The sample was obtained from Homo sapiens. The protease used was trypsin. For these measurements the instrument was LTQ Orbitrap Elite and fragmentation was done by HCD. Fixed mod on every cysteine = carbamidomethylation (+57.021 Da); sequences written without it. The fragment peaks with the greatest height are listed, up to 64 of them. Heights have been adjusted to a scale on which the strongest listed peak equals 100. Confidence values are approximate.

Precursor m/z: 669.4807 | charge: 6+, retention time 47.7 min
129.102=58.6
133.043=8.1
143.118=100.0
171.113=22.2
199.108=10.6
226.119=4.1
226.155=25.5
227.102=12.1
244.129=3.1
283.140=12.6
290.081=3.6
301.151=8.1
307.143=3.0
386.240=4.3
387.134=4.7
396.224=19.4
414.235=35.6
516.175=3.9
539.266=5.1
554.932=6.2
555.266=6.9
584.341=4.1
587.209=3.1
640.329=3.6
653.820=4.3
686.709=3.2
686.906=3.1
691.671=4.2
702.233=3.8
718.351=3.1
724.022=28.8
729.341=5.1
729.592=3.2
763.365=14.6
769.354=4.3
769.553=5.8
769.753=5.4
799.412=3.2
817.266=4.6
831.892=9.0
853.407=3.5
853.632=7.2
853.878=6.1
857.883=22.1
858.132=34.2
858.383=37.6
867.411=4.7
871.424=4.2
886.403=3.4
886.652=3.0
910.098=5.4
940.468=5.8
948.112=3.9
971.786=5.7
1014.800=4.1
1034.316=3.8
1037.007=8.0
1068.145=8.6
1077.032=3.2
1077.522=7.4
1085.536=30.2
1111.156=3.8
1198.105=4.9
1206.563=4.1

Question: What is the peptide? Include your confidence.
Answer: AVGDKLPECEADDGCPKPPEIAHGYVEHSVRYQCK (prob. 99%)

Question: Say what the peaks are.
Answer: 129.102 = y(1)-H2O | 133.043 = immonium C(cam) | 143.118 = a(2) | 171.113 = b(2) | 199.108 = PE-CO internal | 226.155 = PK internal | 227.102 = PE internal | 244.129 = DK internal | 290.081 = EC internal | 301.151 = GDK internal | 307.143 = y(2) | 387.134 = PEC internal | 414.235 = GDKL internal | 516.175 = PECE internal | 539.266 = y(8)²⁺ | 554.932 = y(13)³⁺ | 555.266 = y(13)³⁺ 13C | 584.341 = b(6) | 587.209 = PECEA internal | 691.671 = y(17)³⁺ | 724.022 = y(18)³⁺ | 763.365 = y(12)²⁺ | 831.892 = y(13)²⁺ | 867.411 = y(14)²⁺ | 871.424 = y(22)³⁺ | 940.468 = y(7) | 948.112 = y(24)³⁺ | 971.786 = y(25)³⁺ | 1014.800 = y(26)³⁺ | 1037.007 = y(17)²⁺ | 1068.145 = y(27)³⁺ | 1077.522 = y(8) | 1085.536 = y(18)²⁺ | 1111.156 = y(28)³⁺ | 1198.105 = y(20)²⁺ | 1206.563 = y(9)

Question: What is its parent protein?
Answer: Haptoglobin (HP, P00738), residues 78 to 112.